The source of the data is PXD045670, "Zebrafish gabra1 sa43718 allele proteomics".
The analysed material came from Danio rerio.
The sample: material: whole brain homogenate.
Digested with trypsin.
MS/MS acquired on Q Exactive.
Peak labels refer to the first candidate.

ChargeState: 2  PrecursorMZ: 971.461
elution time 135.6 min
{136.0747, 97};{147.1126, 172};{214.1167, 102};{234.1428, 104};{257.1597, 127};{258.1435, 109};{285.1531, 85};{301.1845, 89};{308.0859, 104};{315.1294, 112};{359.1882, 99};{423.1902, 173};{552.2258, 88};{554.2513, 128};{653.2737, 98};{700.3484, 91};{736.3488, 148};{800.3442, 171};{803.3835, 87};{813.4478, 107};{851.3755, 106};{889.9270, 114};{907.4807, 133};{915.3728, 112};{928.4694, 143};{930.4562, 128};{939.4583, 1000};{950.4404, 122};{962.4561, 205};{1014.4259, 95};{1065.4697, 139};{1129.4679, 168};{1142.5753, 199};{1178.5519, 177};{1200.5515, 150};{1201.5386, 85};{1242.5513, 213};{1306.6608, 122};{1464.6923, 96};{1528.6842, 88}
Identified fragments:
| m/z | ion |
|---|---|
| 147.1126 | y1 |
| 423.1902 | y3 |
| 552.2258 | y4 |
| 653.2737 | y5 |
| 800.3442 | y6 |
| 915.3728 | y7 |
| 1014.4259 | y8 |
| 1129.4679 | y9 |
| 1242.5513 | y10 |
| 736.3488 | y12(2+) |
| 214.1167 | b3 |
| 285.1531 | b4 |
| 813.4478 | b9 |
| 928.4694 | b10 |
| 1142.5753 | b12 |
| 258.1435 | y2-H2O |
| 359.1882 | y3-CH4SO |
| 851.3755 | y7-CH4SO |
| 950.4404 | y8-CH4SO |
| 1065.4697 | y9-CH4SO |
| 1178.5519 | y10-CH4SO |
| 554.2513 | b7-H2O |
| 257.1597 | a4 |
| 939.4583 | parent-CH4SO(2+) |
| 962.4561 | parent-H2O(2+) |
| 315.1294 | int. GGAE |
Best hit: VGGAEGTKLDVDFTEM[+15.9949]EK - very strong
Modified residues: oxidation on M16 | Chemical formula: C82H132N20O32S | Backbone bonds with an ion: 12 of 17 | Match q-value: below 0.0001 | Protein: SH3 domain-containing GRB2-like 2a, endophilin A1 (sh3gl2a, Q803T6) | Protein's organism: Danio rerio | Precursor neutral mass: 1940.907 Da | Residues whose order the peaks leave open: V1-G3, E5-G6, T7-K8, M16-E17